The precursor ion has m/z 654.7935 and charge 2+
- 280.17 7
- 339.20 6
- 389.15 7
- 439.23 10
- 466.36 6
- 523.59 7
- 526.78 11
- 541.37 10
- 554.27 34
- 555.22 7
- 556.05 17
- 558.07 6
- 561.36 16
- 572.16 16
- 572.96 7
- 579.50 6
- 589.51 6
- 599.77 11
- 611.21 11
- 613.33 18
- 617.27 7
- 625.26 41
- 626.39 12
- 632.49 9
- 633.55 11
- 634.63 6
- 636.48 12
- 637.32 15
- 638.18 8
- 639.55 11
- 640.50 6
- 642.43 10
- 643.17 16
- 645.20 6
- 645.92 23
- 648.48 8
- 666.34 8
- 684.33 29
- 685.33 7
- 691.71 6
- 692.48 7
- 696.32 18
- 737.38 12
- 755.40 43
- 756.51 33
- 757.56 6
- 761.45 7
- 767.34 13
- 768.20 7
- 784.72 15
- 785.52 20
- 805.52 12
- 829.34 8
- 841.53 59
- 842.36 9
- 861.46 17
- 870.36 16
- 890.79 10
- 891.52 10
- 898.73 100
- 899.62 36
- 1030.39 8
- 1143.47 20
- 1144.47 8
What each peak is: y3 +C[+57.0215]LF at 439.23, y4 +D at 554.27, y5 +A at 625.26, y6 +A at 696.32, y7 +A at 767.34, b6 at 613.33, b7 +A at 684.33, b8 +A at 755.40, b9 +D at 870.36, b10 +C[+57.0215] at 1030.39, b11 +L at 1143.47, b7-H2O at 666.34, b8-H2O at 737.38, precursor-H2O 2+ at 645.92, y4 13C at 555.22, y5 13C at 626.39, b7 13C at 685.33, y7 13C at 768.20, b11 13C at 1144.47
Peptide: TLPDDAAADC[+57.0215]LF
Confidence: secure
Could also be: -
Calculated mass: 1307.5704 Da
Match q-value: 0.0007
Species: Homo sapiens
Measured neutral mass: 1307.572 Da
Order not fixed by the main ion series: T1-D5

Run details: Sample origin: Homo sapiens. Recorded for this sample: method: Orbitrap Fusion Lumos, chymotrypsin digest, CID. Digested with chymotrypsin. Fragmentation was carried out by CID. Fragment m/z values are accurate only to about 0.5.